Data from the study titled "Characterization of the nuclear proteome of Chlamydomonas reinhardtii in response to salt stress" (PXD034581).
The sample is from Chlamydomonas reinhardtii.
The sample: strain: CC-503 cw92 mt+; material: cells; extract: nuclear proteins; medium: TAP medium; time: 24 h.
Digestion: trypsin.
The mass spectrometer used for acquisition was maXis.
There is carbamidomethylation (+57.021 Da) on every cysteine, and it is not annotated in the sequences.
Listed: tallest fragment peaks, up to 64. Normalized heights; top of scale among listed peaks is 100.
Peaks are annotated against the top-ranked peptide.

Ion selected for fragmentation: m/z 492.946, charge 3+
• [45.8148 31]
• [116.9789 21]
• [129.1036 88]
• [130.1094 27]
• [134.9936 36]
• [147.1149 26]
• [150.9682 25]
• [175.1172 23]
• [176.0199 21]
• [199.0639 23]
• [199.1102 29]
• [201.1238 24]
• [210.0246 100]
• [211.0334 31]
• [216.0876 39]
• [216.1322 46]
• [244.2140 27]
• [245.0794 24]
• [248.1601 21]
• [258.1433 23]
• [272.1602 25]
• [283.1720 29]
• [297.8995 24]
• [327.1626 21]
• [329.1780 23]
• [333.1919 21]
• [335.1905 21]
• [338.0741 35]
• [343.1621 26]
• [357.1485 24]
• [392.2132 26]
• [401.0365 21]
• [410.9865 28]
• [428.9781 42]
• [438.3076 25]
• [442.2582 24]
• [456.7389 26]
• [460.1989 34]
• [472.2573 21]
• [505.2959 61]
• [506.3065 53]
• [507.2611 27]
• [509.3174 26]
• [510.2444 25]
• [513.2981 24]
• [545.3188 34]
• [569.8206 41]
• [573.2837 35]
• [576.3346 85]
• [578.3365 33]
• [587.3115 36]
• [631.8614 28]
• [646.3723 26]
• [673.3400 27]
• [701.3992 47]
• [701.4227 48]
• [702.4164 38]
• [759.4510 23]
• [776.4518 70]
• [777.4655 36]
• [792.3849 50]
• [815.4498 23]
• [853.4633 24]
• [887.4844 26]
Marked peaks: {"147.1149": "y1", "199.1102": "b2-NH3", "216.1322": "b2", "272.1602": "TVA internal", "327.1626": "b3-H2O", "335.1905": "y3", "392.2132": "y4", "460.1989": "b4", "505.2959": "y5", "509.3174": "y10++", "573.2837": "b5", "576.3346": "y6", "776.4518": "y8"}
Best hit: SKEDLKTVALGTSK (confidence 99%)
Formula: C63H113N17O23
Explained intensity: 24%
From protein: DNA topoisomerase I (CHLRE_03g178600v5, A0A2K3DXL6)
Protein positions: 619-632